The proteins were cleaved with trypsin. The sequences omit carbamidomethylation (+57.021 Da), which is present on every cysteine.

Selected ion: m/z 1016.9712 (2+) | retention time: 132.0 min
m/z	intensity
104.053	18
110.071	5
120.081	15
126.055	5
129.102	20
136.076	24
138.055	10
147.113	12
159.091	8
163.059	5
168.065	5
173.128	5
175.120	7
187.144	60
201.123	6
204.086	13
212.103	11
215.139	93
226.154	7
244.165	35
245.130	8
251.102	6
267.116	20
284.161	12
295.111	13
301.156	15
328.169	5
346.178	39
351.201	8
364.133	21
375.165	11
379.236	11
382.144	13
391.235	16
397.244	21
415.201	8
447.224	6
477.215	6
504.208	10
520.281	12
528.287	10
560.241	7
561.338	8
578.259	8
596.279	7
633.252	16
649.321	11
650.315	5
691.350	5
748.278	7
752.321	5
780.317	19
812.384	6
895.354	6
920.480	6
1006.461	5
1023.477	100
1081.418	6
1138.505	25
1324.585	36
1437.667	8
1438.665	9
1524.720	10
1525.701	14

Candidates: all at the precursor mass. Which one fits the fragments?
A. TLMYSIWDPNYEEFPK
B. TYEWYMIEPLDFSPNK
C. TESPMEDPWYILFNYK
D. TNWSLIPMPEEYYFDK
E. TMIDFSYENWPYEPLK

TLMYSIWDPNYEEFPK (A).

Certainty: secure, 99%
Annotated peaks:
- immonium M, 104.053
- immonium F, 120.081
- y1-H2O, 129.102
- immonium Y, 136.076
- y1, 147.113
- immonium W, 159.091
- int(SI-CO), 173.128
- a2, 187.144
- int(SI), 201.123
- int(PN), 212.103
- b2, 215.139
- y2-H2O, 226.154
- y2, 244.165
- int(LM), 245.130
- int(YS), 251.102
- int(MY-CO), 267.116
- int(MY), 295.111
- b3-H2O, 328.169
- b3, 346.178
- int(MYS-H2O), 364.133
- int(PNY), 375.165
- int(MYS), 382.144
- y3, 391.235
- int(IWD), 415.201
- int(PNYE), 504.208
- y4, 520.281
- b5-H2O, 578.259
- b5, 596.279
- int(PNYEE), 633.252
- y5, 649.321
- b6-H2O, 691.350
- int(PNYEEF), 780.317
- y6, 812.384
- y8-NH3, 1006.461
- y8, 1023.477
- y9, 1138.505
- y10, 1324.585
- y11, 1437.667
- y11 M+1, 1438.665
- y12, 1524.720